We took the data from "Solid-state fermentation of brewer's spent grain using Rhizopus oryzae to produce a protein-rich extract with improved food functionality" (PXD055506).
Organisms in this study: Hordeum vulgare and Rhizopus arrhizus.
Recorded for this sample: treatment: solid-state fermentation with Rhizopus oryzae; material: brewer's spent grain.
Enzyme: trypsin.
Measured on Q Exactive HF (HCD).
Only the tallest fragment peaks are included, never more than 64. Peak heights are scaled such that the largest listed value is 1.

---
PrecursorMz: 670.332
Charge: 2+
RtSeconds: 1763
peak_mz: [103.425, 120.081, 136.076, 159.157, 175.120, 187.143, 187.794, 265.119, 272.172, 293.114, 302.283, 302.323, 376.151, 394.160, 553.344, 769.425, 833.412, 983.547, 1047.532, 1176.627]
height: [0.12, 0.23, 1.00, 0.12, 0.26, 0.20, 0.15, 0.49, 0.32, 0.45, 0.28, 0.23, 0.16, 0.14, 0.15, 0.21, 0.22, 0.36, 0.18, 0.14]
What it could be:
  YETLTDM[Oxidation]VVPR, 99%
PTMs: oxidation on M7
Elemental formula: C58H94N14O20S
Calculated mass: 1338.6490 Da
Bonds covered: 5 of 10
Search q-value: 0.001
Explained peaks: immonium Y (136.076) | y1 (175.120) | a2 (265.119) | y2 (272.172) | b2 (293.114) | b3-H2O (376.151) | b3 (394.160) | y5-CH4SO (553.344) | y7-CH4SO (769.425) | y7 (833.412) | y9-CH4SO (983.547) | y9 (1047.532)